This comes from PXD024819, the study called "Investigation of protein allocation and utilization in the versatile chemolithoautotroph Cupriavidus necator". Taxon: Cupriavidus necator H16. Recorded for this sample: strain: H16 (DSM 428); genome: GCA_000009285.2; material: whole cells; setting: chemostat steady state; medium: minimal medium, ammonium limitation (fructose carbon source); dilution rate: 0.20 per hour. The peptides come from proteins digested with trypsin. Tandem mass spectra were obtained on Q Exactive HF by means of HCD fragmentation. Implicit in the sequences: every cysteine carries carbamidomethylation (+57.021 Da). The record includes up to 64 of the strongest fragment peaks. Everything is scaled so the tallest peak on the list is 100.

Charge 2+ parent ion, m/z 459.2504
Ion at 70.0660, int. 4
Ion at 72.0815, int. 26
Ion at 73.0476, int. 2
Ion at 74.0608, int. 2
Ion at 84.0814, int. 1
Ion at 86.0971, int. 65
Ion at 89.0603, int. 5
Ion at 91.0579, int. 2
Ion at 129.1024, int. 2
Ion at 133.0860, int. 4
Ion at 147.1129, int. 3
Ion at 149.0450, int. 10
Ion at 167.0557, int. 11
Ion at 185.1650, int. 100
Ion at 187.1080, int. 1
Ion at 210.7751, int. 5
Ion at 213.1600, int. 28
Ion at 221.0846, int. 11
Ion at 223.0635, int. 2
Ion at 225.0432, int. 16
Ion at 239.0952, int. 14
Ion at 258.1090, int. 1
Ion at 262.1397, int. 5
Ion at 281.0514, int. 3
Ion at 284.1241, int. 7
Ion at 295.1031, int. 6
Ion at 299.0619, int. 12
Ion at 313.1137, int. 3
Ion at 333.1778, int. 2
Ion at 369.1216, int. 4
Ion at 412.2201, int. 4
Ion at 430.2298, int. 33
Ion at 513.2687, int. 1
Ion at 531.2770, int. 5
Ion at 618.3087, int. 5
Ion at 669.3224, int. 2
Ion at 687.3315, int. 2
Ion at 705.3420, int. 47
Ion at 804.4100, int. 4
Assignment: LVSSTPADK, 99%
PTMs: none
Formula: C39H68N10O15
Calculated monoisotopic mass: 916.4866 Da
Precursor mass error: -0.3 ppm
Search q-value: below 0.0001
Protein: Copper homeostasis periplasmic binding protein CopC (copC, Q0JZ59)
Taxon: Cupriavidus necator
Order not fixed by the main ion series: none
Assignments: 70.0660 imm. P, 72.0815 imm. V, 74.0608 imm. T, 84.0814 imm. K-NH3, 86.0971 imm. L/I, 129.1024 y1-H2O+, 147.1129 y1+, 185.1650 a2+, 187.1080 int(VS), 213.1600 b2+, 262.1397 y2+, 284.1241 int(PAD), 333.1778 y3+, 412.2201 y4-H2O+, 430.2298 y4+, 513.2687 y5-H2O+, 531.2770 y5+, 618.3087 y6+, 687.3315 y7-H2O+, 705.3420 y7+, 804.4100 y8+